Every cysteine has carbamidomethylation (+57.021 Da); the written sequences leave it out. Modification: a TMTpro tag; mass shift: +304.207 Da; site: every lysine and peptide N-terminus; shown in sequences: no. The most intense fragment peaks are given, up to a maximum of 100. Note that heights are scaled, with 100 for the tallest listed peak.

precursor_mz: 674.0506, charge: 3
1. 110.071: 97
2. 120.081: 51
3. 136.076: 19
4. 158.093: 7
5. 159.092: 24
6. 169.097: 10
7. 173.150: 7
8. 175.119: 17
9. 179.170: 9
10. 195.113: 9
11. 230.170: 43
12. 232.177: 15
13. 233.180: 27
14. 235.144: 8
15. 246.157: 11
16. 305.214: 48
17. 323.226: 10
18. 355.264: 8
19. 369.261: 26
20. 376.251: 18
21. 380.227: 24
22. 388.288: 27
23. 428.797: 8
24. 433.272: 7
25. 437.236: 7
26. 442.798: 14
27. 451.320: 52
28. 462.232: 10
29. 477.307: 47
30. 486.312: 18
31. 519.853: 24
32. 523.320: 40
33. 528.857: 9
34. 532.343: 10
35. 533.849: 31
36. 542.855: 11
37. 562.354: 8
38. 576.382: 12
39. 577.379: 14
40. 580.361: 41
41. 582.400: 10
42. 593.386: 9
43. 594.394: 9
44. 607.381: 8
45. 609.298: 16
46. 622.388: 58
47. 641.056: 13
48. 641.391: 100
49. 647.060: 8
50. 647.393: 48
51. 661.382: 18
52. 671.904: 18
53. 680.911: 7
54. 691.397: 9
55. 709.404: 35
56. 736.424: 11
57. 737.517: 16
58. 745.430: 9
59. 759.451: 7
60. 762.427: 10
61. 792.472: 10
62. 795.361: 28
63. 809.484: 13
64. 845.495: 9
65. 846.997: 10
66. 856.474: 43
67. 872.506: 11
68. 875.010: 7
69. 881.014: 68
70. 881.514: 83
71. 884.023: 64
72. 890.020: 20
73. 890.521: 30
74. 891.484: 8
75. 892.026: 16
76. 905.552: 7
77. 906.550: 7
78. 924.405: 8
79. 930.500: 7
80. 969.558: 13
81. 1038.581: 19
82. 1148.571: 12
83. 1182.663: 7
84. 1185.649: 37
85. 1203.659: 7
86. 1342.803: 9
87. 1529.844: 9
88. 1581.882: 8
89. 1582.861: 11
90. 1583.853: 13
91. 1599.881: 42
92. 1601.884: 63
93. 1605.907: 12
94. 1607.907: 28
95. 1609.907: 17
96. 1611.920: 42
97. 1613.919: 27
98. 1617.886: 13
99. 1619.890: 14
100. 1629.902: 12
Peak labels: 451.320 y1 +K, 580.361 y2 +E, 709.404 y3 +E, 856.474 y4 +F, 969.558 y5 +I, 737.517 b1 +K, 369.261 b1^2, 442.798 b2^2 +F, 562.354 y2-H2O, 691.397 y3-H2O, 1038.581 y6-H3PO4, 1185.649 y7-H3PO4, 477.307 b3-H3PO4^2, 533.849 b4-H3PO4^2, 607.381 b5-H3PO4^2, 1342.803 b6-H3PO4, 671.904 b6-H3PO4^2, 736.424 b7-H3PO4^2, 641.391 parent-H3PO4^3, 120.081 imm(F), 305.214 whole tag
Top hit: KFS(+79.97)IFEEK (confidence 0.99)
PTMs: phosphorylation on S3
Precursor mass error: +1.8 ppm
Share of listed intensity explained: 29%
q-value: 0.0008
Protein: RWD domain-containing protein 2B (RWDD2B, P57060)
Residues whose order the peaks leave open: none

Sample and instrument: Sample species: Homo sapiens. Sample details: strain: HEC-50B; material: cells; time: 12 days culture; extract: phosphopeptides (Fe-NTA enrichment); mixed conditions: wild type and MAPK14 knockout, 2D monolayer and 3D spheroid; fraction: 1. Protease for the digest: trypsin. The mass spectrometer used was Orbitrap Exploris 480, with HCD as the fragmentation method.